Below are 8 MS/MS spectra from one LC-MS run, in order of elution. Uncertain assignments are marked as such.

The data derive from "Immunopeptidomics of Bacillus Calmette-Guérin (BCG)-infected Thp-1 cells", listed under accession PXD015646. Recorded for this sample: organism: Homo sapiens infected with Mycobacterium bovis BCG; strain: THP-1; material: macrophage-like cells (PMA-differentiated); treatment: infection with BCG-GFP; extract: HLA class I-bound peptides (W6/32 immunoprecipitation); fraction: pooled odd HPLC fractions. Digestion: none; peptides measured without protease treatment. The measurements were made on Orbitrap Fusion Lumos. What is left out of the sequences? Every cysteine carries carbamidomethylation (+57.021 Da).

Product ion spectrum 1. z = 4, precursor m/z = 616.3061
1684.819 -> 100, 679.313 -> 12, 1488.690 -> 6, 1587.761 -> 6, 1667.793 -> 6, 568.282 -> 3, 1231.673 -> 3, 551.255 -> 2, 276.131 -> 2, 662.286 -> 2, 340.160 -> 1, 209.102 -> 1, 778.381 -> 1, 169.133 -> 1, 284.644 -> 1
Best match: AHLDNQVPVESPRAISRTNEND
Probability: 0.90
Bond coverage: 6 of 21
Ions assigned:
- 209.10: b(2)
- 276.13: b(5)++
- 340.16: b(6)++
- 551.26: b(5)
- 662.29: b(6)-NH3
- 679.31: b(6)
- 778.38: b(7)
- 1488.69: y(13)
- 1587.76: y(14)
- 1667.79: y(15)-NH3
- 1684.82: y(15)

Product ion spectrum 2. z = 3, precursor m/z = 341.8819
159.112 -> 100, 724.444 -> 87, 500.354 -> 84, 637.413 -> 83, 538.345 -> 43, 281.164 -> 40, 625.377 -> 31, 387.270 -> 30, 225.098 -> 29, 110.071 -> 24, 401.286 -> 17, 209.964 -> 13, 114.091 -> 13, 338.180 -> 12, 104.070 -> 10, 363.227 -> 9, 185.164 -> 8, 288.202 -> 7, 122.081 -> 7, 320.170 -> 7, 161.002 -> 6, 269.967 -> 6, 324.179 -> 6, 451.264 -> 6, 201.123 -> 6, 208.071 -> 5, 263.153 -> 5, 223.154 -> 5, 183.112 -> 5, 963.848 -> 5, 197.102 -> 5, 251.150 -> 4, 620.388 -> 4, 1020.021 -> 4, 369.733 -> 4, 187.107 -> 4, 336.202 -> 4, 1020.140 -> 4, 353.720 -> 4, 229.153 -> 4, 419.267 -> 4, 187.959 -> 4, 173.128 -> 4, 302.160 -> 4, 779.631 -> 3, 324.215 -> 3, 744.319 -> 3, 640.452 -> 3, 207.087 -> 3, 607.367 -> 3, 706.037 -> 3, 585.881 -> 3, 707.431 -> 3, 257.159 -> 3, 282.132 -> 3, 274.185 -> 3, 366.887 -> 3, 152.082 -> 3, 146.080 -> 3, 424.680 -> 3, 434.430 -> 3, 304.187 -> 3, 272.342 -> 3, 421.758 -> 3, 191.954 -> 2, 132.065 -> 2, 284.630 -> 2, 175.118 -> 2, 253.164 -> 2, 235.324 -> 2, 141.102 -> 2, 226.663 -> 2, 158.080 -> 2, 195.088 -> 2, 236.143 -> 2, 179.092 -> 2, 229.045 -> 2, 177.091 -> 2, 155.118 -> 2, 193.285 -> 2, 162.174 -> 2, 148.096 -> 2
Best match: SVISHLLRV
Probability: 0.99
Bond coverage: 6 of 8
Ions assigned:
- 110.07: imm. H
- 159.11: a(2)
- 173.13: internal-IS-CO
- 183.11: internal-IS-H2O
- 187.11: b(2)
- 197.10: internal-SH-CO
- 201.12: internal-IS
- 207.09: internal-SH-H2O
- 223.15: internal-HL-CO
- 225.10: internal-SH
- 251.15: internal-HL
- 257.16: y(2)-NH3
- 274.19: y(2)
- 320.17: internal-ISH-H2O
- 336.20: prec-NH3+++
- 338.18: internal-ISH
- 353.72: y(6)-H2O++
- 387.27: y(3)
- 419.27: y(7)++
- 451.26: internal-ISHL
- 500.35: y(4)
- 620.39: y(5)-NH3
- 637.41: y(5)
- 724.44: y(6)

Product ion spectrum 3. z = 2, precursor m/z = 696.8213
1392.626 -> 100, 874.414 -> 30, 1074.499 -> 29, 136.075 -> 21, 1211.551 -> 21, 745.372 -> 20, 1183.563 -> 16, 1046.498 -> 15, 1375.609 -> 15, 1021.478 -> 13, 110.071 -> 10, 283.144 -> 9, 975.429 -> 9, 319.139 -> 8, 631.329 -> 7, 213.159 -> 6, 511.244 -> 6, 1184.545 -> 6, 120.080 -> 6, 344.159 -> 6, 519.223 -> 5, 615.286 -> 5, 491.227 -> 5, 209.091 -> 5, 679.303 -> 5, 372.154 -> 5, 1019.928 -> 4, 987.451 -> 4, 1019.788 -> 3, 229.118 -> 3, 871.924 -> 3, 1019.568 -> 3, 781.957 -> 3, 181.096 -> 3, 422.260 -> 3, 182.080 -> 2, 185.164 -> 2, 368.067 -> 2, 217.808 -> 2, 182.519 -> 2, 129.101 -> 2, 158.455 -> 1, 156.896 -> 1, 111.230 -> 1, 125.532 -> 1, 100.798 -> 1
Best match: [-17.0265]-QPYFENGRVHY
Probability: 0.99
Bond coverage: 8 of 10
Ions assigned:
- 110.07: imm. H
- 120.08: imm. F
- 136.08: imm. Y
- 181.10: a(2)
- 182.08: y(1)
- 209.09: b(2)
- 319.14: y(2)
- 344.16: a(3)
- 372.15: b(3)
- 491.23: a(4)
- 511.24: y(8)++
- 519.22: b(4)
- 631.33: y(5)
- 745.37: y(6)
- 874.41: y(7)
- 975.43: b(8)
- 1021.48: y(8)
- 1046.50: a(9)
- 1074.50: b(9)
- 1183.56: a(10)
- 1184.55: y(9)
- 1211.55: b(10)
- 1392.63: prec

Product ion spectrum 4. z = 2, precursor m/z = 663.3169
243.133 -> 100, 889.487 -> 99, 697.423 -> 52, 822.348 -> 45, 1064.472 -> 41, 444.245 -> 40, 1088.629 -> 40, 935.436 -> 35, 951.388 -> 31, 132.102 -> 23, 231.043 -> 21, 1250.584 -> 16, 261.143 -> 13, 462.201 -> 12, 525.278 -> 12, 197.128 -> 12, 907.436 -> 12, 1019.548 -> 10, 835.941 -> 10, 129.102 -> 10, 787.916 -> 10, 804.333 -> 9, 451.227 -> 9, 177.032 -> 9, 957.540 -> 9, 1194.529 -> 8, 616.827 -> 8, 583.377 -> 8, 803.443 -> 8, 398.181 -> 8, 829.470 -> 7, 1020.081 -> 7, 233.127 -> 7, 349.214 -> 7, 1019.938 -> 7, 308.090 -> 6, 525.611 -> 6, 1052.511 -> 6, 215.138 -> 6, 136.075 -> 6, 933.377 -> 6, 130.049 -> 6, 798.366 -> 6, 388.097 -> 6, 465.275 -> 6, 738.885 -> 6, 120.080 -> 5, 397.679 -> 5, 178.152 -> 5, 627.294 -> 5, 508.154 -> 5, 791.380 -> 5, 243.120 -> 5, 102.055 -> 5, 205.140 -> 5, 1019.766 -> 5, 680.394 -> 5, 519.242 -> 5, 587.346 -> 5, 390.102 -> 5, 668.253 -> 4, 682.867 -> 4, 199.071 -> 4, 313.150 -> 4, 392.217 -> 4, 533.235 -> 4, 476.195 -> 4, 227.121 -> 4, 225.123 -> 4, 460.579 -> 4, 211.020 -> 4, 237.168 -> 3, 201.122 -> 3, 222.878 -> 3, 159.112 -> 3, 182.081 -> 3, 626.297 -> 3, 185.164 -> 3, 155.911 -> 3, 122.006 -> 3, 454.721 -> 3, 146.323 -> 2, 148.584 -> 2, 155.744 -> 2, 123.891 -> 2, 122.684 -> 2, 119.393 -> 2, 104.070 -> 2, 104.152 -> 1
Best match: unassigned

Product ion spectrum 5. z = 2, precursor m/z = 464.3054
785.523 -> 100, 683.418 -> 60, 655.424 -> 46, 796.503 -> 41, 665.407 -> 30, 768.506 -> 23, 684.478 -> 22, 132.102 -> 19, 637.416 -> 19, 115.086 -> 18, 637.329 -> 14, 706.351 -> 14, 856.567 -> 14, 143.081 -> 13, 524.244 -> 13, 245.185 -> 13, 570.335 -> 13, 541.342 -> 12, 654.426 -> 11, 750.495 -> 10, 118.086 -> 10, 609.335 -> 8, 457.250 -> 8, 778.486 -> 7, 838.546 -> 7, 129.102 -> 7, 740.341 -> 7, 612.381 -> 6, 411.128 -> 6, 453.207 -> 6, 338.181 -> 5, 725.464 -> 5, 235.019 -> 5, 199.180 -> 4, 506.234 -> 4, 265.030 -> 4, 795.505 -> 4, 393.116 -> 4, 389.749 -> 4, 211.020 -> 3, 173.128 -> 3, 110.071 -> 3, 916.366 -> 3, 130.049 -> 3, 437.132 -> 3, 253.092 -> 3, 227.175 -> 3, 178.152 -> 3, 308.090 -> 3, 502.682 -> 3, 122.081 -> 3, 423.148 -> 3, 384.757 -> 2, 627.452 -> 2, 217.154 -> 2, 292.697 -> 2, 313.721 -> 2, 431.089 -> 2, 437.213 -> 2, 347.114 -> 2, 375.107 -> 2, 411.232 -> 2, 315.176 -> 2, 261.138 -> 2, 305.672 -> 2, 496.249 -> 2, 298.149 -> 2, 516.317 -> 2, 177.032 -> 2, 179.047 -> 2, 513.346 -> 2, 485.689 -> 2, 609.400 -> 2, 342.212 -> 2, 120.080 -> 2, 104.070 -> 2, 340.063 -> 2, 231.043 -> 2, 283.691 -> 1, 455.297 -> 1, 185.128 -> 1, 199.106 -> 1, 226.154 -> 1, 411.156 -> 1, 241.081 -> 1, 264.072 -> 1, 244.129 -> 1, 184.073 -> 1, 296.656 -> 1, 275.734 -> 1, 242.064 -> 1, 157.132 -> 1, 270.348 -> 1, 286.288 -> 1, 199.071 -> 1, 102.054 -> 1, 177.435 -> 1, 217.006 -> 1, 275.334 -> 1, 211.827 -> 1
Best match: AATGRLLLL
Probability: 0.98
Bond coverage: 8 of 8
Ions assigned:
- 115.09: a(2)
- 132.10: y(1)
- 143.08: b(2)
- 227.18: y(2)-H2O
- 244.13: b(3)
- 245.19: y(2)
- 315.18: internal-TGR
- 342.21: b(7)++
- 389.75: b(8)-H2O++
- 455.30: prec-H2O++
- 457.25: b(5)
- 570.34: b(6)
- 627.45: y(5)
- 655.42: a(7)
- 665.41: b(7)-H2O
- 683.42: b(7)
- 684.48: y(6)
- 768.51: a(8)
- 778.49: b(8)-H2O
- 785.52: y(7)
- 796.50: b(8)
- 838.55: y(8)-H2O
- 856.57: y(8)

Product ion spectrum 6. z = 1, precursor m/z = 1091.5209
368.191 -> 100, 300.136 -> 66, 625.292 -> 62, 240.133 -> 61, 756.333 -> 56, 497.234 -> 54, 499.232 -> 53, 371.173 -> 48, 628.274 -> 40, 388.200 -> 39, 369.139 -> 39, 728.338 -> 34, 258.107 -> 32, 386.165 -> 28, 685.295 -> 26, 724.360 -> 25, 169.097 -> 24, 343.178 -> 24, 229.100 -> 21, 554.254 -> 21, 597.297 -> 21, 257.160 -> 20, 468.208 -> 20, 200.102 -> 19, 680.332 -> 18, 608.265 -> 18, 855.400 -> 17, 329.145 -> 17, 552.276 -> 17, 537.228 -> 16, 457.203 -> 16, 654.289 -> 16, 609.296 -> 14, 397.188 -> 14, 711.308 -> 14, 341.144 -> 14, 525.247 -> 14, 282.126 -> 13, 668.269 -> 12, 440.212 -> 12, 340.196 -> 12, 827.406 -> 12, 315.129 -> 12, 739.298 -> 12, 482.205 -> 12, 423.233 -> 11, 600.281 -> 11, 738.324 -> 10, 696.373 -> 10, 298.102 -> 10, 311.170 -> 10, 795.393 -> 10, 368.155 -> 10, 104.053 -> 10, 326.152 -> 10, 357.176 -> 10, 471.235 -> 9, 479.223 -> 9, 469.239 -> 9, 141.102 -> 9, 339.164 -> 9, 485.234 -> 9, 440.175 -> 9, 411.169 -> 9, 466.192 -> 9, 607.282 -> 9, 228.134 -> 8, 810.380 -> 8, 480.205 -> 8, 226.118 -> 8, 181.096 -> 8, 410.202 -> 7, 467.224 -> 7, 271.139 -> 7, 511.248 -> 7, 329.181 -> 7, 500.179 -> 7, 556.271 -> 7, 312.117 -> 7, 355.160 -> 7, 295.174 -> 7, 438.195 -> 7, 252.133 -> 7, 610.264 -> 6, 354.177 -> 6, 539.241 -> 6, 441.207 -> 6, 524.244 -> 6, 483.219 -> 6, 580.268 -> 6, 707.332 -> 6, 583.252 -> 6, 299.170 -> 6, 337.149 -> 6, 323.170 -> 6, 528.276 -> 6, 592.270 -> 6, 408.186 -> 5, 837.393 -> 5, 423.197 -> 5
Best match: MPAAQEGAVAF
Probability: 0.99
Bond coverage: 8 of 10
Ions assigned:
- 104.05: imm. M
- 228.13: internal-GAV
- 229.10: b(2)
- 240.13: internal-PAA
- 258.11: internal-EGA
- 271.14: internal-AAQ
- 299.17: internal-GAVA
- 300.14: b(3)
- 315.13: internal-QEG
- 329.15: internal-AQE
- 343.18: a(4)
- 357.18: internal-EGAV
- 368.19: internal-PAAQ
- 371.17: b(4)
- 386.17: internal-AQEG
- 471.24: a(5)
- 482.21: b(5)-NH3
- 497.23: internal-PAAQE
- 499.23: b(5)
- 554.25: internal-PAAQEG
- 600.28: a(6)
- 610.26: b(6)-H2O
- 628.27: b(6)
- 668.27: b(7)-NH3
- 685.30: b(7)
- 728.34: a(8)
- 738.32: b(8)-H2O
- 756.33: b(8)
- 827.41: a(9)
- 837.39: b(9)-H2O
- 855.40: b(9)

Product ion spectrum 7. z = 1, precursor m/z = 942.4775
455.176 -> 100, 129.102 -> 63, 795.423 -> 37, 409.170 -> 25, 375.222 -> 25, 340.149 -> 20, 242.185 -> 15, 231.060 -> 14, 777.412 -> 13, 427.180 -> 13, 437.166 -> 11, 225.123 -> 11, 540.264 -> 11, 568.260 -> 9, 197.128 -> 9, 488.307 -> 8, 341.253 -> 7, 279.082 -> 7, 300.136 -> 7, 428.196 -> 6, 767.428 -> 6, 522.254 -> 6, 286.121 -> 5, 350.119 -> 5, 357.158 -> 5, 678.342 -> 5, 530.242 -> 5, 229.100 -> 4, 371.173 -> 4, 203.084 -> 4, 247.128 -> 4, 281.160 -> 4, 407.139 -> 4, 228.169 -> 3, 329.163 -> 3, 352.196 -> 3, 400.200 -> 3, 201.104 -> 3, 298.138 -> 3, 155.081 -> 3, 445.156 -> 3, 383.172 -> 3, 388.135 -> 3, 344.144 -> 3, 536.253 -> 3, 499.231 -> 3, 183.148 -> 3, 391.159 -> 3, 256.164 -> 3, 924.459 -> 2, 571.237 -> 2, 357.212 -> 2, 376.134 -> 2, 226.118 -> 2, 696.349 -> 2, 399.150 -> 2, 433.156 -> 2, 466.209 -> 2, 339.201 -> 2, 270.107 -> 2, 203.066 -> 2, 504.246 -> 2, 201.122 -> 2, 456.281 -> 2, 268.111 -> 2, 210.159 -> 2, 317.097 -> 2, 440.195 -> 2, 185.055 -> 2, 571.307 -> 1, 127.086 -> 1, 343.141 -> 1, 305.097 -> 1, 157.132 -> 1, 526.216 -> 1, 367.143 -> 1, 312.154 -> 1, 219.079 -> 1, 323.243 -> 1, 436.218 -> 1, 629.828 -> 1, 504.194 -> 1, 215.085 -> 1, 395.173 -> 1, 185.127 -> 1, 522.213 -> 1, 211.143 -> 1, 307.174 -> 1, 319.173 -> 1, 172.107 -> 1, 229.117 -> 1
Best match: [-17.0265]-QLDDLKVE
Probability: 0.99
Bond coverage: 6 of 7
Ions assigned:
- 197.13: a(2)
- 203.07: internal-DD-CO
- 225.12: b(2)
- 228.17: internal-KV
- 229.12: y(2)-H2O
- 231.06: internal-DD
- 242.19: internal-LK
- 247.13: y(2)
- 312.15: a(3)
- 340.15: b(3)
- 341.25: internal-LKV
- 344.14: internal-LDD
- 357.21: y(3)-H2O
- 375.22: y(3)
- 427.18: a(4)
- 437.17: b(4)-H2O
- 455.18: b(4)
- 456.28: internal-DLKV
- 488.31: y(4)
- 540.26: a(5)
- 568.26: b(5)
- 678.34: b(6)-H2O
- 696.35: b(6)
- 767.43: a(7)
- 777.41: b(7)-H2O
- 795.42: b(7)
- 924.46: prec-H2O

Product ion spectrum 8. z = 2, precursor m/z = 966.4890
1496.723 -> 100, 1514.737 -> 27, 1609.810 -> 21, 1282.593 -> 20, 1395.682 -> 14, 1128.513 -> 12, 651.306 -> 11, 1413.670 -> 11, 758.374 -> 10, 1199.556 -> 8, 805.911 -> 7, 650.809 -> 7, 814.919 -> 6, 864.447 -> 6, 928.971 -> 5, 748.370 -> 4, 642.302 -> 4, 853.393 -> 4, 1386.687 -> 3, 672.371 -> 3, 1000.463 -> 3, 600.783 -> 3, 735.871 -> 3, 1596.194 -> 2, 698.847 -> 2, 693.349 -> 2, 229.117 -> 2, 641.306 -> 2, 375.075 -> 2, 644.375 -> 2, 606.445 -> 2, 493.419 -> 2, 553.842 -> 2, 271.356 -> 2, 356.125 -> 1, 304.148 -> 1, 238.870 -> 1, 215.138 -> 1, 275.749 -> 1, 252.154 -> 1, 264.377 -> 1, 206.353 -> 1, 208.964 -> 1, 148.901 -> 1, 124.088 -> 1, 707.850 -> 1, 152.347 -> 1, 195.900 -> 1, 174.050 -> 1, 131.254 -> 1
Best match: not identified